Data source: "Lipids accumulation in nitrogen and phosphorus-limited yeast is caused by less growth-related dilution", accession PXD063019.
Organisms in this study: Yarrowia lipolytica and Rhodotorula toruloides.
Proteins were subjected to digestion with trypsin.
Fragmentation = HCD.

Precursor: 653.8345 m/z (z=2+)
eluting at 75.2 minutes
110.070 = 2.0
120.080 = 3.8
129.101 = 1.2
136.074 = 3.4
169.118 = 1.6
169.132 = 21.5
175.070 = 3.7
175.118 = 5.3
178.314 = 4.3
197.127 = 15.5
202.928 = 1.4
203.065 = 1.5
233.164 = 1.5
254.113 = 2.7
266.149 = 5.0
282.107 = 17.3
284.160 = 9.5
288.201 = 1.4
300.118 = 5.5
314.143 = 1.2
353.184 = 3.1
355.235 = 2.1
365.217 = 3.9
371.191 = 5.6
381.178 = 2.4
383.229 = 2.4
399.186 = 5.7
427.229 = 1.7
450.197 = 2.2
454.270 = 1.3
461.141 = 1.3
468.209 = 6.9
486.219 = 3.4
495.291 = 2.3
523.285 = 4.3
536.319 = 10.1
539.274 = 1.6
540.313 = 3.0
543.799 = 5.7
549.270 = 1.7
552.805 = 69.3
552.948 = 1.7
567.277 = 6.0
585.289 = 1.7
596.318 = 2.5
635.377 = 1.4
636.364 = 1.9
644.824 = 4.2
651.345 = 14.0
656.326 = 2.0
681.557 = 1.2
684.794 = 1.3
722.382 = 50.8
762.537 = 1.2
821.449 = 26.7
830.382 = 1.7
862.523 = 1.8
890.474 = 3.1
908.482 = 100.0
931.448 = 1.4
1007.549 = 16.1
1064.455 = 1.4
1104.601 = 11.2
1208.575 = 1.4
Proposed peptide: DSPVSVADTFLR (confidence 0.99)
PTMs: none; Formula: C57H91N15O20; Theoretical neutral mass: 1305.6565 Da; Matched intensity: 88%; Bond coverage: 10 of 11; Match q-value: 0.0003; Organism: Rhodotorula toruloides
Ions assigned: {"908.48": "y8", "552.81": "y10++", "722.38": "y6", "821.45": "y7", "169.13": "internal-PV-CO", "282.11": "b3-H2O", "1007.55": "y9", "197.13": "internal-PV", "651.35": "y5", "1104.60": "y10", "536.32": "y4", "284.16": "internal-SPV", "468.21": "b5-H2O", "567.28": "b6-H2O", "399.19": "b4", "543.80": "y10-H2O++", "371.19": "a4", "300.12": "b3", "175.12": "y1", "266.15": "internal-SPV-H2O", "644.82": "precursor-H2O++", "120.08": "imm F", "175.07": "a2", "486.22": "b5", "353.18": "y6-NH3++", "890.47": "y8-H2O", "596.32": "y11++", "383.23": "internal-PVSV", "381.18": "b4-H2O", "656.33": "b7", "585.29": "b6", "203.07": "b2", "288.20": "y2"}